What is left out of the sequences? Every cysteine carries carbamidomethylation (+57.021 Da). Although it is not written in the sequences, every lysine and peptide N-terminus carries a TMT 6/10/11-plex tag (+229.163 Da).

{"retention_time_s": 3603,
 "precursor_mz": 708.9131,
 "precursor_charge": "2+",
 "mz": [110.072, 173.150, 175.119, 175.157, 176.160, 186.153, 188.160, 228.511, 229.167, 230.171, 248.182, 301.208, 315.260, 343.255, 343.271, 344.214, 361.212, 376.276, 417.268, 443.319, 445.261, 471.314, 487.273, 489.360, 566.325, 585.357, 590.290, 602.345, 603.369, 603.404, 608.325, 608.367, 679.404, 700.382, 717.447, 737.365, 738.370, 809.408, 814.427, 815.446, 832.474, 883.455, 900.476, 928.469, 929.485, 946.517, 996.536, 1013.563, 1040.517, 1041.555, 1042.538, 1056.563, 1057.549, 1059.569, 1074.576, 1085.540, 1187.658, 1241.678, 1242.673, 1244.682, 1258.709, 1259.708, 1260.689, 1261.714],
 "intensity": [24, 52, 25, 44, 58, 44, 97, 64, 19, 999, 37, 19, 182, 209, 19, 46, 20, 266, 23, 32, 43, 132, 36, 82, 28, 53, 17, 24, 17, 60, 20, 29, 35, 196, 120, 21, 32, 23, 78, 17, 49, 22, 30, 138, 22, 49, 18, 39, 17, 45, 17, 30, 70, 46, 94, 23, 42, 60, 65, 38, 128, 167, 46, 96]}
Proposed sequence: IQNDNNLK
Estimated confidence: 0.99
Also possible: none in contention
Chemical formula: C55[13C]8H107N15[15N]2O19; Intensity explained: 64%; Protein's organism: Saccharomyces cerevisiae; Neutral mass: 1415.812 Da
Labelled peaks: 230.171 = tag ion, 376.276 = y1, 343.255 = b1, 700.382 = b4, 315.260 = a1, 928.469 = b6, 471.314 = b2, 717.447 = y4, 1074.576 = y7, 489.360 = y2, 814.427 = b5, 1057.549 = y7-17, 603.404 = y3, 585.357 = b3, 832.474 = y5, 946.517 = y6, 1041.555 = b7, 1013.563 = a7, 443.319 = a2, 900.476 = a6, 1056.563 = y7-18, 929.485 = y6-17, 815.446 = y5-17

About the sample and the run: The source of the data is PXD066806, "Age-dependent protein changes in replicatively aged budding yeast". Sample from Saccharomyces cerevisiae. Experimental condition: strain: BY4743 (diploid); material: isolated nuclei. The digest was prepared with trypsin. The mass spectrometer was Q Exactive.